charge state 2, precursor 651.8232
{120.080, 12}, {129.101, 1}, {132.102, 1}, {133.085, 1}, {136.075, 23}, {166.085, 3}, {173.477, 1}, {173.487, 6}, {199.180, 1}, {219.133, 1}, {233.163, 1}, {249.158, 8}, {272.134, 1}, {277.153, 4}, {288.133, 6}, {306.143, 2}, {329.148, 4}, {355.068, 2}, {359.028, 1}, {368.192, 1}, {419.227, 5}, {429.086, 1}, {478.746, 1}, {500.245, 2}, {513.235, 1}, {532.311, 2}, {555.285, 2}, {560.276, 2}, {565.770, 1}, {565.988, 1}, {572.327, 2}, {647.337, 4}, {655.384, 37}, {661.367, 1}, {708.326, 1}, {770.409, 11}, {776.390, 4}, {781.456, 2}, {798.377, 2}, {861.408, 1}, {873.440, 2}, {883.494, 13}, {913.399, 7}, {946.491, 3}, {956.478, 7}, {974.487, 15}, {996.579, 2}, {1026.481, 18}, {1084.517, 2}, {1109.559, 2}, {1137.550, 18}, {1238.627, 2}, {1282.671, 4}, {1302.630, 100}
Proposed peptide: YLIDRDPTYF
Confidence in the match: 0.99
Mods: none
Elemental formula: C62H87N13O18
Monoisotopic mass: 1301.6292 Da
Order not shown by the fragments: Y1-L2
Fragment annotation:
- y1, 166.085
- y2, 329.148
- y6, 798.377
- y7, 913.399
- y8, 1026.481
- b2, 277.153
- b5, 661.367
- b6, 776.390
- b7, 873.440
- b8, 974.487
- b9, 1137.550
- b8-18, 956.478
- b8-18^2+, 478.746
- b9-18^2+, 560.276
- a2, 249.158
- a8, 946.491
- a9, 1109.559
- precursor, 1302.630
- int. IDRD, 500.245
- immonium F, 120.080
- immonium Y, 136.075

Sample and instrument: The biological material was derived from Homo sapiens. The sample: run type: fraction series; strain: SK-N-MC expressing HLA-A*02:01; material: cells; health: Ewing sarcoma; treatment: untreated; extract: HLA class I peptides (bb7.2 immunoprecipitation); fraction: 5. Take into account that no protease digestion was applied to these peptides. Instrument of acquisition: Orbitrap Fusion.